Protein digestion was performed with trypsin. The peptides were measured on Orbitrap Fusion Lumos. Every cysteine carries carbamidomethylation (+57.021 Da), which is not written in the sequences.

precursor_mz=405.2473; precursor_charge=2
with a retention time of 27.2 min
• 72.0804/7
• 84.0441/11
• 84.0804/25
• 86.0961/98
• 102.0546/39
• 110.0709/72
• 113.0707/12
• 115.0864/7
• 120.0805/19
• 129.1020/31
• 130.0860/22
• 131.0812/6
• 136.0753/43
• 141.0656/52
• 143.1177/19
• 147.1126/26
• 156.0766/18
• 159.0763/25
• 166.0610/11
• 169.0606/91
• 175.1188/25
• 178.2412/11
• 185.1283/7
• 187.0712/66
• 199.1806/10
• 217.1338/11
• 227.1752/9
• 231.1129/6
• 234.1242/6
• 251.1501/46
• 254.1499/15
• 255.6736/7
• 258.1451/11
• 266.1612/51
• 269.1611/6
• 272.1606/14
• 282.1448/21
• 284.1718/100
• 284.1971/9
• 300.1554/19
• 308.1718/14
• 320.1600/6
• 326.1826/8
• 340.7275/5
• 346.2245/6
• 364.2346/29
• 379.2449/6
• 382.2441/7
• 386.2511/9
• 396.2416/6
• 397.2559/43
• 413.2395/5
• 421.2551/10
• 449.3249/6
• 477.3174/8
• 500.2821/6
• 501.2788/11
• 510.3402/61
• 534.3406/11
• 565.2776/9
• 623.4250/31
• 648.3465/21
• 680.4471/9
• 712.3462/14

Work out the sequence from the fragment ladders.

Since the precursor at m/z 405.2473 has charge 2+, its neutral mass is 808.480 Da.

y series, C-terminal residue first, counted from water plus a proton (19.018):
y1 147.1126: +128.0948 = K
y2 284.1718: +137.0592 = H
y3 397.2559: +113.0841 = L/I
y4 510.3402: +113.0843 = L/I
y5 623.4250: +113.0848 = L/I
y6 680.4471: +57.0221 = G
From the last y ion to the intact peptide (MH+): 129.04 = possibly E

The b series is read from the N-terminus and starts from a proton (1.007):
b? 187.0712: +186.0639 = possibly W, or A + D, or E + G
b? 300.1554: +113.0842 = L/I
b? 413.2395: +113.0841 = L/I
Last b -> MH+ - H2O (whole peptide): 378.24 = a stretch of undetermined residues

Sequence with mass gaps: <gap 129.04>GLLLHK. Read L as L or I.

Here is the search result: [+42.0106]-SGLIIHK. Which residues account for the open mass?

Gap 129.04 -> [+42.0106]-S (129.043)
The whole peptide comes to 808.481 Da, against 808.480 measured.

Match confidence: highly likely
Ions assigned: 284.1718 = y2; 86.0961 = Imm-L/I; 169.0606 = b2-H2O; 110.0709 = Imm-H; 187.0712 = b2; 510.3402 = y4; 266.1612 = y2-H2O; 251.1501 = internal IH; 397.2559 = y3; 102.0546 = a1; 623.4250 = y5; 129.1020 = y1-H2O; 364.2346 = internal IIH; 147.1126 = y1; 84.0804 = Imm-K-NH3; 159.0763 = a2; 130.0860 = y1-NH3; 282.1448 = b3-H2O; 300.1554 = b3; 272.1606 = a3; 199.1806 = internal LI-CO; 284.1971 = internal GLI; 680.4471 = y6; 227.1752 = internal LI; 477.3174 = internal LIIH; 255.6736 = y4(2+); 396.2416 = parent-H2O(2+); 379.2449 = y3-H2O; 413.2395 = b4; 340.7275 = y6(2+)